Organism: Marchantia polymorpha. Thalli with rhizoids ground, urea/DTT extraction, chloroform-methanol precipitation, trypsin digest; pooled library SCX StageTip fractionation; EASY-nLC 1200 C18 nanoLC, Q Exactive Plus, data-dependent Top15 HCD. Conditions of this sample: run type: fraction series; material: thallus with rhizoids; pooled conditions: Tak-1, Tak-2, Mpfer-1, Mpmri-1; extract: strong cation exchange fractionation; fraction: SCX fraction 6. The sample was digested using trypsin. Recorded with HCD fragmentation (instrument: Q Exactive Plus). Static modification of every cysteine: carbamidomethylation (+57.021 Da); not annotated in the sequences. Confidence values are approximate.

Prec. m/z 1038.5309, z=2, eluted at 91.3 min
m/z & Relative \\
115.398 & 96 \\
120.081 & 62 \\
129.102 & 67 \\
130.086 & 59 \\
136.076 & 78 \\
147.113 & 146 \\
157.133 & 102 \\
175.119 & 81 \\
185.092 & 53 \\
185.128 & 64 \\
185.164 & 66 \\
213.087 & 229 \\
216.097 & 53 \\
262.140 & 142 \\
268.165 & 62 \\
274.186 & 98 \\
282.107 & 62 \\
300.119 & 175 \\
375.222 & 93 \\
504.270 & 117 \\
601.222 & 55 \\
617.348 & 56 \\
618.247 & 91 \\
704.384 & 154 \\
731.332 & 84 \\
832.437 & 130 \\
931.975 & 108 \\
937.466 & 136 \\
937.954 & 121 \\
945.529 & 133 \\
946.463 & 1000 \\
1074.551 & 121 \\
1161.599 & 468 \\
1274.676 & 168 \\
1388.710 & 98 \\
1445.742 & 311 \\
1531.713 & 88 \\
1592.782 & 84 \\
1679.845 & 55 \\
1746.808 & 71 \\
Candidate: ALPDSFGNLSELQSLEIDK - secure
Molecular formula: C91H146N22O33
Precursor error: +2.4 ppm
Bonds covered: 15 of 18
Source protein: Disease resistance R13L4/SHOC-2-like LRR domain-containing protein (Mp_1g29060, A0AAF6AVF2)
Precursor neutral mass: 2075.047 Da
Order not shown by the fragments: A1-L2, P3-D4, S5-F6
Assignments: immonium F = 120.08; y1-H2O = 129.10; y1-NH3 = 130.09; y1 = 147.11; a2 = 157.13; internal PD-CO = 185.09; b2 = 185.13; internal PD = 213.09; internal QS = 216.10; y2 = 262.14; internal PDS-H2O = 282.11; internal PDS = 300.12; y3 = 375.22; y4 = 504.27; y5 = 617.35; internal PDSFGN = 618.25; y6 = 704.38; y7 = 832.44; y17-H2O++ = 937.47; y17-NH3++ = 937.95; y8 = 945.53; y17++ = 946.46; y9 = 1074.55; y10 = 1161.60; y11 = 1274.68; y12 = 1388.71; y13 = 1445.74; y15 = 1679.85